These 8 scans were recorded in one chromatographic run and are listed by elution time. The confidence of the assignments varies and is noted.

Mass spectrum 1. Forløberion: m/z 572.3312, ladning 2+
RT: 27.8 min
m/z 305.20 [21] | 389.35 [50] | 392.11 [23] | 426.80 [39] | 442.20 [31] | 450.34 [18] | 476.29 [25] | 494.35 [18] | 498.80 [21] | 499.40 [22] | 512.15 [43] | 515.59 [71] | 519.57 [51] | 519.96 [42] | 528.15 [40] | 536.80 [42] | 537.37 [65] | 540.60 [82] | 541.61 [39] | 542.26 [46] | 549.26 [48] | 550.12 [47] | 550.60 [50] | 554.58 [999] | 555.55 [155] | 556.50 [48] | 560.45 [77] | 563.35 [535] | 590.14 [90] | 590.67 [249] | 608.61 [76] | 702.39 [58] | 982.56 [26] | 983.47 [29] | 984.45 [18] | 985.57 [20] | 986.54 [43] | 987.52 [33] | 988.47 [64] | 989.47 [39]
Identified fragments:
m/z 702.39: y(7)
m/z 442.20: b(1) +(+304.21)-H
m/z 499.40: b(2) +G
m/z 563.35: precursor-H2O(2+)
Rank 1: (+304.21)-HGGVQSVR
Confidence in the match: outside chance, 35%

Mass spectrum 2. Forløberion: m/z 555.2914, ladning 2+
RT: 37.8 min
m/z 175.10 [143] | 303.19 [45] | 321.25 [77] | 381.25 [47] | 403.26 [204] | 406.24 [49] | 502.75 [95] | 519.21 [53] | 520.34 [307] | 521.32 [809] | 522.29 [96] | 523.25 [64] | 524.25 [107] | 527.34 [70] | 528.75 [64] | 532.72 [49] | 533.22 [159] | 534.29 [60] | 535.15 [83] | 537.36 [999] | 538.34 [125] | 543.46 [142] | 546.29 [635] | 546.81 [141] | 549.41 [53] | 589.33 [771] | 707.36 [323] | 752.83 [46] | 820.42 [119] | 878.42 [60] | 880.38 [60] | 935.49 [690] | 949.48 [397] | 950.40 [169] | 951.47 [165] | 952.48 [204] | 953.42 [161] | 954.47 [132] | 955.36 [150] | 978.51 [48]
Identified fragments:
m/z 175.10: y(1) +R
m/z 403.26: y(3) +LD
m/z 589.33: y(5) +GE
m/z 406.24: b(1) +(+304.21)-T
m/z 521.32: b(2) +D
m/z 707.36: b(4) +GE
m/z 820.42: b(5) +L
m/z 935.49: b(6) +D
m/z 546.29: precursor-H2O(2+)
m/z 522.29: b(2) M+1
Rank 1: (+304.21)-TDGELDR
Confidence in the match: probable, 90%
Mods: a TMTpro tag on the N-terminus | Error: -0.2 ppm | Matched intensity: 47% | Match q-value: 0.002 | Order not fixed by the main ion series: G3-E4

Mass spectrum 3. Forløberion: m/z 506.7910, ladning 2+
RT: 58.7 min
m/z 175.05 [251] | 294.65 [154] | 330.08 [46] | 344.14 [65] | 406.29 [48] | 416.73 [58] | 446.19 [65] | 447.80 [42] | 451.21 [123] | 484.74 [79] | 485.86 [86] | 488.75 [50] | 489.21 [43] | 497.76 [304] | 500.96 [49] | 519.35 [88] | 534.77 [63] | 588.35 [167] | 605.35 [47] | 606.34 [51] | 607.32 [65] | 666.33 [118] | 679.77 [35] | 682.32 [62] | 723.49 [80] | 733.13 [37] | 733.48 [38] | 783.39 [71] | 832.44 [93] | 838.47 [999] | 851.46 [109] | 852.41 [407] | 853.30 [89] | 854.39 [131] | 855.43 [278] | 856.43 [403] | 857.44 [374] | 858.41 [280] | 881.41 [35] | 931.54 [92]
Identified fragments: none made
Rank 1: not identified

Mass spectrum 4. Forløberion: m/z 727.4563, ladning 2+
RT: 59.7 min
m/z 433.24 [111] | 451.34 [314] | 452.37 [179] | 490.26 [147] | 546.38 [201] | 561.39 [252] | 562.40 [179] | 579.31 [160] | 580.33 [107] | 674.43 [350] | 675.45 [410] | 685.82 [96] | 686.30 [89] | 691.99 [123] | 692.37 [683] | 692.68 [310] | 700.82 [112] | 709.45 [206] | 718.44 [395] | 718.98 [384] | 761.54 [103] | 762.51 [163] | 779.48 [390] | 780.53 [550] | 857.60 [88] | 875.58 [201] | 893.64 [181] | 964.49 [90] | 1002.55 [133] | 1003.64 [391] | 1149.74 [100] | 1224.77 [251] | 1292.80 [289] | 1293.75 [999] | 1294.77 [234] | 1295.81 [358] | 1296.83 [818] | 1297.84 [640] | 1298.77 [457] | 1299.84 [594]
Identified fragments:
m/z 451.34: y(1) +K(+304.21)
m/z 579.31: y(2) +Q
m/z 692.37: y(3) +L
m/z 779.48: y(4) +S
m/z 546.38: y(7)(2+) +QAI
m/z 490.26: b(2) +(+304.21)-GQ
m/z 561.39: b(3) +A
m/z 1002.55: b(7)
m/z 433.24: y(1)-H2O
m/z 675.45: y(3)-NH3
m/z 762.51: y(4)-NH3
m/z 875.58: y(5)-NH3
m/z 857.60: b(6)-NH3
m/z 674.43: b(4) or y(3)-H2O
m/z 761.54: b(5) or y(4)-H2O
m/z 718.44: precursor-H2O(2+)
Rank 1: (+304.21)-GQAISLQK(+304.21) with an M+1 precursor
Confidence in the match: probable, 90%
Mods: a TMTpro tag on the N-terminus and a TMTpro tag on K8 | Matched intensity: 35% | Order not fixed by the main ion series: none

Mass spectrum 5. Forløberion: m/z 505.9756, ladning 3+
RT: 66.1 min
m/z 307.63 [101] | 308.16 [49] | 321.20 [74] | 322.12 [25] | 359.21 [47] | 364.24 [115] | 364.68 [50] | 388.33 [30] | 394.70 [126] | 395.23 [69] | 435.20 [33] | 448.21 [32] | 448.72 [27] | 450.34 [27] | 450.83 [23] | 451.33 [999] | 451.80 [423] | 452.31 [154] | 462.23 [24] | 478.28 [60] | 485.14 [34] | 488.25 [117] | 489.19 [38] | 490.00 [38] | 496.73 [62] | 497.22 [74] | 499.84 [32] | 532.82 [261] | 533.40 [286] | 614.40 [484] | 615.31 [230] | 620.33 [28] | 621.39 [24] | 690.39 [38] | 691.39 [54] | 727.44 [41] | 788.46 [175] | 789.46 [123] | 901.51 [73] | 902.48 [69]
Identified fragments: none made
Rank 1: none found

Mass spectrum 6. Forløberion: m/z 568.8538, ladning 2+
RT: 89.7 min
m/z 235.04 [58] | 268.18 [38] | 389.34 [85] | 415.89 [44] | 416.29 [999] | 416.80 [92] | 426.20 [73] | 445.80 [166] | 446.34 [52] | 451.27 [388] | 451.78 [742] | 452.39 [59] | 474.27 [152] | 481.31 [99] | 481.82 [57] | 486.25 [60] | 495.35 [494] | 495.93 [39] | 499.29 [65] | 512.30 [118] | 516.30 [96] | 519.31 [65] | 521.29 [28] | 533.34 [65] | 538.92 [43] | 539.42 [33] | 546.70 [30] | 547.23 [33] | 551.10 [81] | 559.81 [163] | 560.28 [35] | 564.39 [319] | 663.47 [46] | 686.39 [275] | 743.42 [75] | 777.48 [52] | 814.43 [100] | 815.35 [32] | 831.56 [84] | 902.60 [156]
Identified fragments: none made
Rank 1: unassigned

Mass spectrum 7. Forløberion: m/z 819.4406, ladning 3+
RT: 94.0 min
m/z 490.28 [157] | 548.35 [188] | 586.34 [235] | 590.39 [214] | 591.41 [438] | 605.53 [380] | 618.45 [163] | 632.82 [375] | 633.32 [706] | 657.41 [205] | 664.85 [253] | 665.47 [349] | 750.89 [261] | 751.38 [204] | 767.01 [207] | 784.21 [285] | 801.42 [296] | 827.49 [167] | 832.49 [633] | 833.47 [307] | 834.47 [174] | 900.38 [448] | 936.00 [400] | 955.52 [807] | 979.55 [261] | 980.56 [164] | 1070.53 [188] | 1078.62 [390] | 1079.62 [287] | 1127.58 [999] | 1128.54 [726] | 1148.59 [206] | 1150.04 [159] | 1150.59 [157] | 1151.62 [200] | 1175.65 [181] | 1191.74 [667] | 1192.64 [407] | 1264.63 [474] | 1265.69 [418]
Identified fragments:
m/z 586.34: y(5)
m/z 657.41: y(6) +A
m/z 827.49: y(8) +GL
m/z 955.52: y(9) +Q
m/z 1070.53: y(10) +D
m/z 1127.58: y(11) +G
m/z 1264.63: y(12) +H
m/z 632.82: y(12)(2+)
m/z 618.45: b(3) +(+304.21)-ELA
m/z 832.49: b(5) +VD
m/z 979.55: b(6) +F
m/z 490.28: b(6)(2+)
m/z 1078.62: b(7) +V
m/z 1191.74: b(8) +I
m/z 664.85: b(9)(2+) +H
m/z 750.89: b(11)(2+) +GD
m/z 900.38: b(14)(2+) +QGL
m/z 936.00: b(15)(2+) +A
m/z 590.39: a(3)
m/z 833.47: b(5) M+1
m/z 980.56: b(6) M+1
m/z 1079.62: b(7) M+1
m/z 1128.54: y(11) M+1
m/z 1192.64: b(8) M+1
m/z 1265.69: y(12) M+1
Rank 1: (+304.21)-ELAVDFVIHGDQGLAGPWAR with an M+1 precursor
Confidence in the match: probable, 90%
Mods: a TMTpro tag on the N-terminus | Matched intensity: 70% | Order not fixed by the main ion series: E1-A3, V4-D5, G13-L14, G16-R20

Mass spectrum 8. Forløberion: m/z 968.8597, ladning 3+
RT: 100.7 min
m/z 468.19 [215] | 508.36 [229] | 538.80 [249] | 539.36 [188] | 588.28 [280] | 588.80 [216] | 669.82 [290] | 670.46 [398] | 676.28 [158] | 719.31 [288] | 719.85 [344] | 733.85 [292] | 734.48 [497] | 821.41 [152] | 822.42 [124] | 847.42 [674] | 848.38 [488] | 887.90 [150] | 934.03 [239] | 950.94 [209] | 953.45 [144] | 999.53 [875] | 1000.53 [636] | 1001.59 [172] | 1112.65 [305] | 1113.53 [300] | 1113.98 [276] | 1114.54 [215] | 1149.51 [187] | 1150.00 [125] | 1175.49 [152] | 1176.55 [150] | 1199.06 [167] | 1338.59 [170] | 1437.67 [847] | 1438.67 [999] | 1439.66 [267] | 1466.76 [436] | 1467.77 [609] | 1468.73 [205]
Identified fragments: none made
Rank 1: none found

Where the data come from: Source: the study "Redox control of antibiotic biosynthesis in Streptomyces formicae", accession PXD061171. organism=Streptomyces formicae. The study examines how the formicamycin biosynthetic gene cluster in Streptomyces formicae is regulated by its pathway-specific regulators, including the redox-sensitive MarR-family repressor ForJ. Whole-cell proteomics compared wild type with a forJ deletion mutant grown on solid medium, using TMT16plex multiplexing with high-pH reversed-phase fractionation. Sample details: material: whole-cell biomass; medium: SFM agar; time: 5 days growth. The proteins underwent trypsin digestion. Acquisition details: instrument Orbitrap Eclipse, fragmentation CID. MS2 resolution: low (0.5 m/z tolerance).